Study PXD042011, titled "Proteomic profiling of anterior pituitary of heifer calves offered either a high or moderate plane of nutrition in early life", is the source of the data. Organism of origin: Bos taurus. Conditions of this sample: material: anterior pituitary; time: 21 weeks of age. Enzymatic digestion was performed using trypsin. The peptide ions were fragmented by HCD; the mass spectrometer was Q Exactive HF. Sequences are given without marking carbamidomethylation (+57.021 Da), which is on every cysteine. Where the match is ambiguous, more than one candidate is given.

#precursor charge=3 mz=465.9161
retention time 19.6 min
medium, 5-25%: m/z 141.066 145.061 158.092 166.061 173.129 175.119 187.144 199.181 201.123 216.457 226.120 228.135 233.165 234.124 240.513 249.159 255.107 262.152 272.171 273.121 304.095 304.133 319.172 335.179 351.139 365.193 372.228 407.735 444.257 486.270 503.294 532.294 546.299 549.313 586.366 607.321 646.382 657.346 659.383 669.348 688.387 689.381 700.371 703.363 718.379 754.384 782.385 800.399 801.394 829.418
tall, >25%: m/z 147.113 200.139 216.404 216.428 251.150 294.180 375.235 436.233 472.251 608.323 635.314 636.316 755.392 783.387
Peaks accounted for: 175.119 (y1), 262.152 (y2), 375.235 (y3), 503.294 (y4), 718.379 (y7), 251.150 (b2), 365.193 (b3), 436.233 (b4), 549.313 (b5), 158.092 (y1-NH3), 486.270 (y4-NH3), 700.371 (y7-H2O), 829.418 (y8-H2O)
Best match: LHNAIEGGTQLSR
P(correct): 0.99
Modified residues: none; Elemental formula: C58H98N20O20; Monoisotopic mass: 1394.7266 Da; Error: -0.1 ppm; Matched intensity: 20%; Backbone bonds with an ion: 9 of 12; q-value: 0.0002; Organism: Bos taurus; Precursor neutral mass: 1394.726 Da